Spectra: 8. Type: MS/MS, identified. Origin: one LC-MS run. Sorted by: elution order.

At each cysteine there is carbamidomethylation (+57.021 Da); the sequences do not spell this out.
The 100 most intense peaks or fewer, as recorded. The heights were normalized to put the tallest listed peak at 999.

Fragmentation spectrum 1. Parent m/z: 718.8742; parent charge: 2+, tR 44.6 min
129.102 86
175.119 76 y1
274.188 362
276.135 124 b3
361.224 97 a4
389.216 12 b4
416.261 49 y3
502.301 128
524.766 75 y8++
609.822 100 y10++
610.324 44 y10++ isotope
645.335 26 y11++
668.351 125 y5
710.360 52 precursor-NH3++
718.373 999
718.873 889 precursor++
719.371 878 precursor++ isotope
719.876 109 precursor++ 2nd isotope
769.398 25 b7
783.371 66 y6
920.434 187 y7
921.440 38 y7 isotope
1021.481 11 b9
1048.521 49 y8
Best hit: FAGIKHDHDQLR
How sure: confident
Could also be: none close

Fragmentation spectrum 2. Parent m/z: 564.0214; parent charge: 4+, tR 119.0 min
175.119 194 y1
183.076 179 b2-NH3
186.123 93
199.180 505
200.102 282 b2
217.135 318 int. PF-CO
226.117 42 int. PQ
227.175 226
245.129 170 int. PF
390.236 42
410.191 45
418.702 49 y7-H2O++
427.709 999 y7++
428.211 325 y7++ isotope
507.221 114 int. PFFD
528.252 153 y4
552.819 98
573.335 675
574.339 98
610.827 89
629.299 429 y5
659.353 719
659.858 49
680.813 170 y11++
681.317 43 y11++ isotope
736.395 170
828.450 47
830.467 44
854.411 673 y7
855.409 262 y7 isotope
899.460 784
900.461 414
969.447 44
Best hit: AQNVIHTEPFFDPQTHTDR
How sure: probable
Could also be: none close

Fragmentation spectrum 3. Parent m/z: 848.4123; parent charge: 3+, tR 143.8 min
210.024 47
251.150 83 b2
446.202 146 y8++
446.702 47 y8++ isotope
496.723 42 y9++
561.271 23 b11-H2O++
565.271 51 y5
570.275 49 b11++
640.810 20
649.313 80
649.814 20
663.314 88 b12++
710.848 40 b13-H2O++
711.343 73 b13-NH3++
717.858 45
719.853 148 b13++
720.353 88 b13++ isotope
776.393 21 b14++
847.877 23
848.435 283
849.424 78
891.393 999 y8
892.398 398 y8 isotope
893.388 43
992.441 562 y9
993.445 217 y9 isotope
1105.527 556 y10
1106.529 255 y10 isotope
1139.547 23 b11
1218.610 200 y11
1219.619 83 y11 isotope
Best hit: IHKNDAATSNSWLLTPNDEFGGR
How sure: probable
Could also be: none close

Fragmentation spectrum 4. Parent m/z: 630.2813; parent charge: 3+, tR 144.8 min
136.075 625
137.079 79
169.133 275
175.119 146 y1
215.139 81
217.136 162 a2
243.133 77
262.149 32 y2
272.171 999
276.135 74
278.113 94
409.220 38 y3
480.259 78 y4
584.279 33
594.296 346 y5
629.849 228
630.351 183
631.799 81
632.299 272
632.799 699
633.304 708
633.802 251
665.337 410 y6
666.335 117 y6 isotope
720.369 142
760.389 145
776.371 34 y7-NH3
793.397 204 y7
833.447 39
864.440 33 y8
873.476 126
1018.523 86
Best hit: LMGTFAEDCAQANAFSR
How sure: confident
Could also be: none close

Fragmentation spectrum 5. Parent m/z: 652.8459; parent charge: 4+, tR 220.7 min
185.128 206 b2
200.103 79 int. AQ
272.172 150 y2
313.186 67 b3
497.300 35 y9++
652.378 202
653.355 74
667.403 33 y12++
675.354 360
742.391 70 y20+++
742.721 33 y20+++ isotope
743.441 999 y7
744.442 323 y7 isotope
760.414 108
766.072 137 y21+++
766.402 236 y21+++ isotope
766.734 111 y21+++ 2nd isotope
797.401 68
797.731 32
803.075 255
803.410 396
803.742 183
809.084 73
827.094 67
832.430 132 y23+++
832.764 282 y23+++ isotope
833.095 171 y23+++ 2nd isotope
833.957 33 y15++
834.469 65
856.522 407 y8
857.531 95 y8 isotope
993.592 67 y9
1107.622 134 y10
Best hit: IAQASGNHYFADIINHLGTSIIPR
How sure: probable
Could also be: none close

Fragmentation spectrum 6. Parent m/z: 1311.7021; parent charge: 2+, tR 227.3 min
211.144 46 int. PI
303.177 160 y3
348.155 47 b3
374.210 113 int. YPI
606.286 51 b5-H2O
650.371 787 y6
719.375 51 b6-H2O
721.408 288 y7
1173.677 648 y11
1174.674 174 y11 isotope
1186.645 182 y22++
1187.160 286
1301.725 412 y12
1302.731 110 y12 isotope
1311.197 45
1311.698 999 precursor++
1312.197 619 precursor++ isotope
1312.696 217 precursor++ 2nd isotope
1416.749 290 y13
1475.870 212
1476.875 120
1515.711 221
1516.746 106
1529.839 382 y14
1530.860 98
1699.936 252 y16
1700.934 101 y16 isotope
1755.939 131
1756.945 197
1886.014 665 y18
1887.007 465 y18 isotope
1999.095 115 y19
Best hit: SYPIYIGEGLLDQPELLAPHIAGR
How sure: confident
Could also be: none close

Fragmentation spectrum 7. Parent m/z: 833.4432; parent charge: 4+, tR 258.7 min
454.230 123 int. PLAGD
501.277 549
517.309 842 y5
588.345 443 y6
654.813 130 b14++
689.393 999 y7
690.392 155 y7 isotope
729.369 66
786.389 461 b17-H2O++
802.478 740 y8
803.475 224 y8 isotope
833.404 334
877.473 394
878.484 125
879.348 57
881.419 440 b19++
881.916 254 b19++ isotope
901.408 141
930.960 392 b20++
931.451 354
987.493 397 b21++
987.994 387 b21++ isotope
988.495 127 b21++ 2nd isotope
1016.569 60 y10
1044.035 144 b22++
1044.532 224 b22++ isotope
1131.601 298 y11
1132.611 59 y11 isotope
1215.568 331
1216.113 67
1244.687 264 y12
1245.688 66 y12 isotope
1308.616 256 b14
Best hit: EAKDHGEGGSLVGAPLAGDVLIIDDVITAGTAIR
How sure: probable
Could also be: none close

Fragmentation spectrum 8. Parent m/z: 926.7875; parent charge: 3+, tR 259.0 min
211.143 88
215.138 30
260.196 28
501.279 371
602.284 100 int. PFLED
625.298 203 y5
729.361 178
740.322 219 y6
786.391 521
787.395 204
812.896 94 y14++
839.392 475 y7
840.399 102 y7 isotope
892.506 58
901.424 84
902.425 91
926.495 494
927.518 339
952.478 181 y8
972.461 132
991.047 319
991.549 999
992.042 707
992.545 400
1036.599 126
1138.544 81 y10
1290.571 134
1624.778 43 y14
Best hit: SFTAYLDAVSVPFLEDALVDYATDR
How sure: probable
Could also be: none close
Likely co-fragmented peptide: NMITGAAQMDGAILVCSAADGPMPQTR, charge 3, m/z 926.10; its peaks: y4 501.279, y7 786.391, y8 901.424, y9 972.461

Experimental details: The sample derives from Pseudomonas putida KT2440. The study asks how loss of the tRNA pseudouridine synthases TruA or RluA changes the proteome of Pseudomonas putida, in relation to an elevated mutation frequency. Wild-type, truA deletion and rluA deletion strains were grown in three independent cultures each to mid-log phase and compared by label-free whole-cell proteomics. The sample: strain: PaW85 (KT2440 isogenic); material: whole cells; genotype: wild type; medium: M9 glucose + casamino acids; time: mid-log phase. Proteins were subjected to digestion with trypsin. Measurements were performed with LTQ Orbitrap XL as the instrument.